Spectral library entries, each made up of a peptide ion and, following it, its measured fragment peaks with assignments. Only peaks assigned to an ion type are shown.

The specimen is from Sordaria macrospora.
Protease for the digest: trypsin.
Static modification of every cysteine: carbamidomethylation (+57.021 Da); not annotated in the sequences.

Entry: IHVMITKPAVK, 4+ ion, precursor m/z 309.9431
x: 86.095 I: 91 id: L/I immonium
x: 104.053 I: 12 id: M immonium
x: 110.072 I: 12 id: H immonium
x: 129.102 I: 87 id: y1-H2O+
x: 130.086 I: 11 id: y1-NH3+
x: 141.102 I: 3 id: internal PA-CO
x: 147.113 I: 15 id: y1+
x: 169.097 I: 26 id: internal PA
x: 207.639 I: 2 id: y4++
x: 209.140 I: 5 id: internal HV-CO
x: 212.139 I: 6 id: internal TK-H2O
x: 215.139 I: 2 id: y6+++
x: 223.155 I: 1 id: a2+
x: 228.171 I: 2 id: y2-H2O+
x: 230.150 I: 9 id: internal TK
x: 237.134 I: 6 id: internal HV
x: 246.181 I: 15 id: y2+
x: 251.150 I: 57 id: b2+
x: 268.165 I: 17 id: internal PAV
x: 317.218 I: 7 id: y3+
x: 332.208 I: 2 id: b3-H2O+
x: 350.219 I: 100 id: b3+
x: 368.175 I: 3 id: internal HVM
x: 378.751 I: 2 id: y7++
x: 396.259 I: 5 id: y4-H2O+
x: 414.270 I: 82 id: y4+
x: 453.266 I: 2 id: a4+
x: 481.257 I: 13 id: b4+
x: 542.366 I: 13 id: y5+
x: 625.397 I: 1 id: y6-H2O+
x: 643.412 I: 31 id: y6+
Confidence: 99%